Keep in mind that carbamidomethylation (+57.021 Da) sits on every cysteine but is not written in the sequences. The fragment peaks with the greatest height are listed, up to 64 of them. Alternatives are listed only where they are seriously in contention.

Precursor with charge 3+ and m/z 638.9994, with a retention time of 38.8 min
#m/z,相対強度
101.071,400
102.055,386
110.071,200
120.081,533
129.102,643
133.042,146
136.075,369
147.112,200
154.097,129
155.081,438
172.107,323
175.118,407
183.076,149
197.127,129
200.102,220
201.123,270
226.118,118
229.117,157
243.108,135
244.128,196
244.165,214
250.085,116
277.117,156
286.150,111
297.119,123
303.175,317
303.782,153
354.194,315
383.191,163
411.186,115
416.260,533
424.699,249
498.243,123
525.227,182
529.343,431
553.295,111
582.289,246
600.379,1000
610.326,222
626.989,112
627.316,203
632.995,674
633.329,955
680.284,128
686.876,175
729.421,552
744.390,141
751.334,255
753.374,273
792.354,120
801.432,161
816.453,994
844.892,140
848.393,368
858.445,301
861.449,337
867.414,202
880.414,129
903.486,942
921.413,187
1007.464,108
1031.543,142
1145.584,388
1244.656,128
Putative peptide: QADLDKVNQSSEALLQR
Match probability: 99%
PTMs: none; Chemical formula: C79H135N25O30; Calculated monoisotopic mass: 1913.9807 Da; Precursor error: -2.2 ppm; Matched intensity: 62%; Bond coverage: 14 of 16; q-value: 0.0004; Precursor neutral mass: 1913.976 Da; Residues whose order the peaks leave open: Q1-A2, D3-L4
Assigned peaks:
- 101.071: a1
- 102.055: imm. E
- 172.107: a2
- 175.118: y1
- 183.076: b2-NH3
- 200.102: b2
- 201.123: DL-CO internal
- 229.117: DL internal
- 243.108: NQ internal
- 244.128: DK internal
- 286.150: y2-NH3
- 297.119: b3-H2O
- 303.175: y2
- 411.186: b4-NH3
- 416.260: y3
- 498.243: b9-NH3^2+
- 525.227: b5-H2O
- 529.343: y4
- 600.379: y5
- 632.995: precursor-H2O^3+
- 633.329: precursor-H2O^3+ isotope
- 686.876: y12^2+
- 729.421: y6
- 744.390: y13^2+
- 753.374: b7-NH3
- 816.453: y7
- 858.445: y15^2+
- 867.414: b8-NH3
- 903.486: y8
- 1031.543: y9
- 1145.584: y10
- 1244.656: y11

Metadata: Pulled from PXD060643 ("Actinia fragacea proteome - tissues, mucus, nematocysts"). The biological material was derived from Actinia fragacea. The sample: extract: SDT buffer protein extract, trypsin digest. Cleavage enzyme: trypsin. Spectra were recorded on Q Exactive HF using HCD fragmentation.